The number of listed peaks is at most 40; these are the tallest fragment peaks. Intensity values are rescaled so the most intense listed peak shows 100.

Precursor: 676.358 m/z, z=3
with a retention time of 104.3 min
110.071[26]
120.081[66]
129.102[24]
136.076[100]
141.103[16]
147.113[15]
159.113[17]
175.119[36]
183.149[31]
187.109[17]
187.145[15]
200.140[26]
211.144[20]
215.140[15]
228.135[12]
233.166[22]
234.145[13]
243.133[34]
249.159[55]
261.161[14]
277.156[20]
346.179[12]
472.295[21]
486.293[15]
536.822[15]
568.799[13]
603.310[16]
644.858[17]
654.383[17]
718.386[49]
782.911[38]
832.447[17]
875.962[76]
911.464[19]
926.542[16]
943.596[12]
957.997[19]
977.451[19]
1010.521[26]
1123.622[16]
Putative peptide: LYSVEFSEEPFGVIVRR
Confidence: firm
Also possible: none
Modified residues: none | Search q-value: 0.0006 | From protein: Lysosomal alpha-glucosidase (GAA, P10253) | Location: 208-224 | Organism: Homo sapiens | Observed mass: 2026.052 Da | Stretches of unproven order: L1-Y2, S7-E8, P10-R16
Annotation:
y1+ 175.119
y8+ 943.596
y8++ 472.295
y9++ 536.822
y11++ 644.858
y12++ 718.386
y13++ 782.911
y14++ 832.447
y15++ 875.962
b2+ 277.156
b3-H2O+ 346.179
a2+ 249.159
internal SV-CO 159.113
internal SV 187.109
imm(F) 120.081
imm(Y) 136.076

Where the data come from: Taxonomy: Homo sapiens. The sample: material: urine; method: Orbitrap Exploris 480, FAIMS 3 compensation voltages, 180 min gradient. Proteins were digested with trypsin. Frag. method: HCD.